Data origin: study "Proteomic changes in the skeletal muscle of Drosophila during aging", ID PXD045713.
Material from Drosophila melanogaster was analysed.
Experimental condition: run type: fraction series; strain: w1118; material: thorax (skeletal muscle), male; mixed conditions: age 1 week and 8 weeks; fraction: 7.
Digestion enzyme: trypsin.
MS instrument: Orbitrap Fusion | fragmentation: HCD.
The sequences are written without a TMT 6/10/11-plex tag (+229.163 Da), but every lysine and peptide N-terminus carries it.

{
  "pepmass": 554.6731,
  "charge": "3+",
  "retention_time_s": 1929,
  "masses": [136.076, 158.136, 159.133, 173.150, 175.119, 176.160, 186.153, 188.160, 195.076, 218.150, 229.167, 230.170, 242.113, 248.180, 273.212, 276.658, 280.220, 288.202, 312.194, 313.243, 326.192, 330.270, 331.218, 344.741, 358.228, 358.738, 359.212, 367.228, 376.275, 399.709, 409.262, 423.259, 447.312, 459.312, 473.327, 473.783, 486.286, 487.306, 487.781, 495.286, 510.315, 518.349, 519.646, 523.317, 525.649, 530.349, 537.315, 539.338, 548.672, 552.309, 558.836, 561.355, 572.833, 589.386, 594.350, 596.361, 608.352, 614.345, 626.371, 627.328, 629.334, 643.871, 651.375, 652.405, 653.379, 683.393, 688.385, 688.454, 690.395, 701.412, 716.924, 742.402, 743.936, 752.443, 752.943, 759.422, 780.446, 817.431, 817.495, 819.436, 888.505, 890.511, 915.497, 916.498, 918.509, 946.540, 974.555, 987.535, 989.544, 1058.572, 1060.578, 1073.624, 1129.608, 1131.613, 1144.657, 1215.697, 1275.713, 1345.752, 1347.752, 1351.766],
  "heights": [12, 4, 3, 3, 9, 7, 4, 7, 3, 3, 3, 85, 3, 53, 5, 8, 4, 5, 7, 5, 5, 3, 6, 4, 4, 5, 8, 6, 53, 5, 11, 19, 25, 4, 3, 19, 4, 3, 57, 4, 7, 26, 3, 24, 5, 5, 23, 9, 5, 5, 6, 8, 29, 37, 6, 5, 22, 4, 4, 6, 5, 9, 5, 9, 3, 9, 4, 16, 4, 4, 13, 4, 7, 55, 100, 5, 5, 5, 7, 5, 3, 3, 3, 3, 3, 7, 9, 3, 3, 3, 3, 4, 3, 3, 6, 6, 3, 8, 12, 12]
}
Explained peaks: 230.17: intact tag, 331.22: a1, 358.74: b2²⁺, 359.21: b1, 376.28: y1, 423.26: b3²⁺, 447.31: y2, 487.78: b4²⁺, 518.35: y3, 537.32: b5²⁺, 548.67: precursor-H2O³⁺, 572.83: b6²⁺, 589.39: y4, 608.35: b7²⁺, 643.87: b8²⁺, 652.41: y8²⁺, 688.45: y5, 817.50: y6, 946.54: y7, 974.56: b4, 1073.62: b5, 1144.66: b6, 1215.70: b7
Call: EKEEVAAAK
Assignment confidence: 0.99
Formula: C65[13C]12H131N14[15N]3O22
Calculated mass: 1660.9968 Da
Precursor error: +0.4 ppm
Protein: Dual specificity protein phosphatase MPK-4 (MKP-4, Q9VWF4)
Protein positions: 264-272
Protein's organism: Drosophila melanogaster